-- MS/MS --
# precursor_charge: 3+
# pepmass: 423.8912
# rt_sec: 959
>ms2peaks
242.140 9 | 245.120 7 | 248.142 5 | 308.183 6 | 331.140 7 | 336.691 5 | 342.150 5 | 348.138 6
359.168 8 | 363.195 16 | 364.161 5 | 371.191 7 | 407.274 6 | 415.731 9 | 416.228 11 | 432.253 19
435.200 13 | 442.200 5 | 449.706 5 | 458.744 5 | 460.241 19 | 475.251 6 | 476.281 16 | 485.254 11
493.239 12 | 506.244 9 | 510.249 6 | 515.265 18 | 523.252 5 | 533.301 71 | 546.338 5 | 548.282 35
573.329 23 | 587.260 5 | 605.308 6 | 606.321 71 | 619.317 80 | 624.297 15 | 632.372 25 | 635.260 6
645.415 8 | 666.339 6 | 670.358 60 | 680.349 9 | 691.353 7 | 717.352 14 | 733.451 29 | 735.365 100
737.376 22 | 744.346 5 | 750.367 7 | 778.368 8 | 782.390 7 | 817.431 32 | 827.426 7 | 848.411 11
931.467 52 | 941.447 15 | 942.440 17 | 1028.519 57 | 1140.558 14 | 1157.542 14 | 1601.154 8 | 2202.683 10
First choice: IQPNFHGITSR
Probability correct: 0.99
Competing matches: none found
Elemental formula: C56H88N18O16; Error: -8.5 ppm; Protein match: Uncharacterized protein (PDIGIT_LOCUS4194, A0A9W4UAH7); Residues whose order the peaks leave open: I1-Q2, T9-S10
Marked peaks: [(245.120, "y2-NH3"), (359.168, "int. PNF"), (363.195, "y3"), (476.281, "y4"), (506.244, "y9-NH3^2+"), (533.301, "y5"), (548.282, "b10^2+"), (670.358, "y6"), (737.376, "b6"), (817.431, "y7"), (931.467, "y8"), (1028.519, "y9")]

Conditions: Organism: Periconia digitata. Sample details: strain: Y3 (CNCM I-4278); material: mycelium. The digesting enzyme was trypsin. Acquisition was done on timsTOF Pro.